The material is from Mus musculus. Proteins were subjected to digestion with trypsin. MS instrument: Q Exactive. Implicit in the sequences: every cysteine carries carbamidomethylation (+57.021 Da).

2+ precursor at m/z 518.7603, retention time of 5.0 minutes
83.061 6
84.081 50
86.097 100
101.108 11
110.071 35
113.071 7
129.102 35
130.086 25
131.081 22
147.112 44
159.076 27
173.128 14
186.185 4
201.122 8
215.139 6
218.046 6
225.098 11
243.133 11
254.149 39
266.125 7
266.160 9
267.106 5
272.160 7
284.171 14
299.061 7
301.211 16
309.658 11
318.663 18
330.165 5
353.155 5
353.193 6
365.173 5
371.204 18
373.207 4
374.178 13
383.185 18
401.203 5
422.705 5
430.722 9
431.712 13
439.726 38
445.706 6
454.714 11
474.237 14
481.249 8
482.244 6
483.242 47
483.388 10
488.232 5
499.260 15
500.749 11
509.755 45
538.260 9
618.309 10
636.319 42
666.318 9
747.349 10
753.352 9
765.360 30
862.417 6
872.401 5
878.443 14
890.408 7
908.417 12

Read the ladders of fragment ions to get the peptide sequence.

The neutral mass is 1035.506 Da for the 2+ precursor at m/z 518.7603.

The y ions, taken from the C-terminus, build up from water plus a proton (19.018):
y1 147.112: +128.094 = K
y2 284.171: +137.059 = H
y3 371.204: +87.033 = S
y4 499.260: +128.056 = Q
y5 636.319: +137.059 = H
y6 765.360: +129.041 = E
y7 878.443: +113.083 = L/I
From the last y ion to the intact peptide (MH+): 158.07 = maybe A + S, or G + T; order not shown

b series, read from the N-terminus, beginning at a proton (1.007):
b2 159.076: +158.069 = maybe A + S, or G + T; order not shown
b3 272.160: +113.084 = L/I
b4 401.203: +129.043 = E
b5 538.260: +137.057 = H
b6 666.318: +128.058 = Q
b7 753.352: +87.034 = S
b8 890.408: +137.056 = H
The gap from the last b ion to the whole peptide (MH+, less water) is 128.09, which corresponds to K

The steps fix <158.069>LEHQSHK, where a mass stands for residues that they leave open. Mass does not tell L from I, so L stands for either.

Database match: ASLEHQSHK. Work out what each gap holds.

AS accounts for the 158.069 gap (calc. 158.069).
The whole peptide comes to 1035.510 Da, against 1035.506 measured.

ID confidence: very high, 99%
Annotated peaks: 84.081: Imm-K-NH3, 86.097: Imm-L/I, 101.108: Imm-K, 110.071: Imm-H, 129.102: y1-H2O+, 130.086: y1-NH3+, 131.081: a2+, 147.112: y1+, 159.076: b2+, 173.128: int. SL-CO, 201.122: int. SL, 215.139: int. LE-CO, 225.098: int. SH, 243.133: int. LE, 254.149: b3-H2O+, 266.125: int. HQ, 266.160: y2-H2O+, 267.106: int. EH, 272.160: b3+, 284.171: y2+, 309.658: y5-H2O++, 318.663: y5++, 330.165: int. SLE, 353.155: int. HQS, 353.193: y3-H2O+, 371.204: y3+, 373.207: a4+, 374.178: y6-H2O++, 383.185: y6++, 401.203: b4+, 430.722: y7-H2O++, 439.726: y7++, 445.706: b8++, 474.237: y8-H2O++, 481.249: y4-H2O+, 483.242: y8++, 499.260: y4+, 509.755: precursor-H2O++, 538.260: b5+, 618.309: y5-H2O+, 636.319: y5+, 666.318: b6+, 747.349: y6-H2O+, 753.352: b7+, 765.360: y6+, 862.417: a8+, 872.401: b8-H2O+, 878.443: y7+, 890.408: b8+